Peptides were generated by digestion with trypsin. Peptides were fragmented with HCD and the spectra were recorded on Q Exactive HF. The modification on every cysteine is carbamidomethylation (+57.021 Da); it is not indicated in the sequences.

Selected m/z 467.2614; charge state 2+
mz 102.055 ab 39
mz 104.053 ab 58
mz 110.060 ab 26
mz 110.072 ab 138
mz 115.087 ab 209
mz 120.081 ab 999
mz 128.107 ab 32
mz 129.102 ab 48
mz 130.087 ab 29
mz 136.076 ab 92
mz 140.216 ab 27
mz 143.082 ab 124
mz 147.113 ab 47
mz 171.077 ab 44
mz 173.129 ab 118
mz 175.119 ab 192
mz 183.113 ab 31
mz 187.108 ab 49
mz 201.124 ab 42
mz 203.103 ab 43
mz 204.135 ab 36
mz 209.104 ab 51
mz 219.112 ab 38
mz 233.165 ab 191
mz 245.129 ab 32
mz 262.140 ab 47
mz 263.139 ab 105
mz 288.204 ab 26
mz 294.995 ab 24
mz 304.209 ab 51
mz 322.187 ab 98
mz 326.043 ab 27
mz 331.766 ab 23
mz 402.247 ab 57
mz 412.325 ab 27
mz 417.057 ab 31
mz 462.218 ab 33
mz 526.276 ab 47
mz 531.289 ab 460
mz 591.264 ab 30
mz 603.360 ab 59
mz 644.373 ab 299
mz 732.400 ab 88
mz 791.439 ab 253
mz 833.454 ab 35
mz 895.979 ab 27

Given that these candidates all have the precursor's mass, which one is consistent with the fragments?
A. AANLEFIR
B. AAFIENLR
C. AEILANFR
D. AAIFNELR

Answer: B (AAFIENLR).

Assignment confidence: almost certain
What each peak is: 175.12 [y1], 288.20 [y2], 402.25 [y3], 531.29 [y4], 644.37 [y5], 791.44 [y6], 143.08 [b2], 115.09 [a2], 219.11 [internal AF], 102.06 [imm. E], 120.08 [imm. F]